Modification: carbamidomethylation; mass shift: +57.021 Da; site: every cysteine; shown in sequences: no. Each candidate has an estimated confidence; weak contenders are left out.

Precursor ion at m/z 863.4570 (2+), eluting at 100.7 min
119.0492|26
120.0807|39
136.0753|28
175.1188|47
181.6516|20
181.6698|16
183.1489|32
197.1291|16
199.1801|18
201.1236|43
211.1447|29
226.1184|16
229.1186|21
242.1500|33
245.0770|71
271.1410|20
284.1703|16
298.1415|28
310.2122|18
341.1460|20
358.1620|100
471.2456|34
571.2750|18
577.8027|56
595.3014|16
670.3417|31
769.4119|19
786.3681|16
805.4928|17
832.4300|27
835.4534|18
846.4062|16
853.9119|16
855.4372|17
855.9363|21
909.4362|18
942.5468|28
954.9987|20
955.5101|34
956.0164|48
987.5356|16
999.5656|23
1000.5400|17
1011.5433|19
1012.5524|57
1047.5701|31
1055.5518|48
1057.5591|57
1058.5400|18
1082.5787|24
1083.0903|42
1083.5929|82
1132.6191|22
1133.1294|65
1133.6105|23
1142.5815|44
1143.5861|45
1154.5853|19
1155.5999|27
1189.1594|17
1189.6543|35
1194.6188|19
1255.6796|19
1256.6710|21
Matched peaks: 358.1620 [b3], 245.0770 [b2], 1055.5518 [y9], 1143.5861 [y10 M+1], 1142.5815 [y10], 120.0807 [imm F], 471.2456 [b4], 1255.6796 [y11], 284.1703 [y2]
Top candidate: DELLLSPDEFAIVHK
Probability: 90%
Next best: nothing close
Calculated monoisotopic mass: 1724.8985 Da | Precursor mass error: +0.5 ppm | Backbone bonds with an ion: 6 of 14 | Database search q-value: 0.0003

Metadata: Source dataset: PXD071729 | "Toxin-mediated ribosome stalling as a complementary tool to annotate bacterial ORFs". This sample is of Mycobacterium tuberculosis H37Rv origin. Digestion enzyme: trypsin. Source instrument: Orbitrap Eclipse.